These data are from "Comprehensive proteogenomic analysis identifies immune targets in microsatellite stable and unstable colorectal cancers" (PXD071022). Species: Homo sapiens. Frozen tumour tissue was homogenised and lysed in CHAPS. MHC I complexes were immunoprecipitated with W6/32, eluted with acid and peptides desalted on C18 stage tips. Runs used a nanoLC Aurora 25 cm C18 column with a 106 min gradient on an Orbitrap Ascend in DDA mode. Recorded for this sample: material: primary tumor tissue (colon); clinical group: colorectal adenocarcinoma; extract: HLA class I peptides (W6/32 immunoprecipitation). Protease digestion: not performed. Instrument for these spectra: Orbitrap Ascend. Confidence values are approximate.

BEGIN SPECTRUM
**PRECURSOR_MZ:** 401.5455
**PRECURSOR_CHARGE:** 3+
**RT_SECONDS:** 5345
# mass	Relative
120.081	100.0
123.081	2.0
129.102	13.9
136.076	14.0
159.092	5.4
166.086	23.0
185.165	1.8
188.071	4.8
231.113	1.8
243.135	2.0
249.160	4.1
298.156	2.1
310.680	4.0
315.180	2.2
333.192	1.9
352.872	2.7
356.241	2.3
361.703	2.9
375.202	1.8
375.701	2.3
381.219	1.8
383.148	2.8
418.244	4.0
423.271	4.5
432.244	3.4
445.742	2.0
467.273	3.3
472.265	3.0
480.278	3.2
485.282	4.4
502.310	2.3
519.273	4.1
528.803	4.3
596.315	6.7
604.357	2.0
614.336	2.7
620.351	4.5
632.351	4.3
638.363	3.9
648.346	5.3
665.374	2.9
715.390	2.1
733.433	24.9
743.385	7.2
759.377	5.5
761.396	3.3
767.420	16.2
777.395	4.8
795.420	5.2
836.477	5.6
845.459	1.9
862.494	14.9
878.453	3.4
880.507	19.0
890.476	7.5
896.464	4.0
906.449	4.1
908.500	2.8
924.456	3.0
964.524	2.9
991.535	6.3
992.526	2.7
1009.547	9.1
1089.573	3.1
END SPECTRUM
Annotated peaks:
166.086 → y1+ +F
356.241 → b3+ +RAK
485.282 → b4+ +E
648.346 → b5+ +Y
381.219 → b6++ +L
890.476 → b7+ +E
445.742 → b7++
519.273 → b8++ +F
467.273 → b4-H2O+
620.351 → a5+
120.081 → imm F
136.076 → imm Y
Call: RAKEYLEFF (near certain)
Chemical formula: C58H83N13O15; Monoisotopic mass: 1201.6132 Da; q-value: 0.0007; Neutral mass: 1201.615 Da; Order not shown by the fragments: R1-K3